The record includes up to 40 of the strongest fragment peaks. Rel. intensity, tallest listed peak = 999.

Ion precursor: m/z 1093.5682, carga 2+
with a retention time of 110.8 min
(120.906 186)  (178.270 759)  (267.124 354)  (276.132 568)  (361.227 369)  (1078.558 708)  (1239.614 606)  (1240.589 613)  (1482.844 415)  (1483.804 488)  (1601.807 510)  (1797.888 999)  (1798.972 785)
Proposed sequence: AFGIPVNTFSSEVVTLWYR
ID confidence: low, 60%
Neutral mass: 2185.122 Da
Fragment ions: 1239.614 [y10], 1601.807 [y13 +NTF], 1797.888 [y15 +PV], 276.132 [b3 +AFG]

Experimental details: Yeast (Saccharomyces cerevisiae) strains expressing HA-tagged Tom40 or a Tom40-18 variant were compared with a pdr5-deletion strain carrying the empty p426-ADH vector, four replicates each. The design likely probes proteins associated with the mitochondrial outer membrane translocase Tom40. Conditions of this sample: organism: Saccharomyces cerevisiae. Proteins were digested with trypsin. The peptide ions were fragmented by HCD.